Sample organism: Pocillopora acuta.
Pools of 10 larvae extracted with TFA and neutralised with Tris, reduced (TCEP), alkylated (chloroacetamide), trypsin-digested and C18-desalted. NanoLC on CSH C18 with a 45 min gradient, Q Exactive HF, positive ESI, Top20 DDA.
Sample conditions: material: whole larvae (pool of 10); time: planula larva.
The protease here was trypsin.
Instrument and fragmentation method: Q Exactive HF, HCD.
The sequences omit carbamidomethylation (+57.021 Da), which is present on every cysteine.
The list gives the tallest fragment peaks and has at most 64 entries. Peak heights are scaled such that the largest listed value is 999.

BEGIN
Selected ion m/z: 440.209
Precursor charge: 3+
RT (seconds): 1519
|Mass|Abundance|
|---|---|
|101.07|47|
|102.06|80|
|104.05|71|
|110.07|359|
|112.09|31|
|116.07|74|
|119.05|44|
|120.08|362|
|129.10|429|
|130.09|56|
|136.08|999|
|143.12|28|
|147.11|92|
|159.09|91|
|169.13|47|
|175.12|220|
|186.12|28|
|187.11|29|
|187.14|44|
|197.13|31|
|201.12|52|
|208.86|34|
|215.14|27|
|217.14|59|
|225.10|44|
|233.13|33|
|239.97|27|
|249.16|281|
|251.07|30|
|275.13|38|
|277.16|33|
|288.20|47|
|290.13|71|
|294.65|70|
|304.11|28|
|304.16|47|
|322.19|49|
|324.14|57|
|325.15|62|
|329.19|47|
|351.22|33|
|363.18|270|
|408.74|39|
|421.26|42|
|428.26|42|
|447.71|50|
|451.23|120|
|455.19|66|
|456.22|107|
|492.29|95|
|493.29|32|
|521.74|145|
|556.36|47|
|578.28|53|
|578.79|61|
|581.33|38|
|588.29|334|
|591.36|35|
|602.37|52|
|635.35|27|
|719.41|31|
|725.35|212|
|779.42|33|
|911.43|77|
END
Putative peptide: YLMWHHFER - firm, 99%
PTMs: none; Theoretical neutral mass: 1317.6077 Da; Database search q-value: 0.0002; From protein: AB hydrolase-1 domain-containing protein (pdam_00011202, A0A3M6TSH4)
Explained peaks:
175.12	y1
304.16	y2
451.23	y3
588.29	y4
294.65	y4(2+)
725.35	y5
363.18	y5(2+)
911.43	y6
456.22	y6(2+)
521.74	y7(2+)
578.28	y8(2+)
277.16	b2
447.71	y6-NH3(2+)
249.16	a2
275.13	int(HH)
324.14	int(WH)
455.19	int(MWH)
102.06	immonium E
104.05	immonium M
110.07	immonium H
112.09	immonium R-NH3
120.08	immonium F
136.08	immonium Y
159.09	immonium W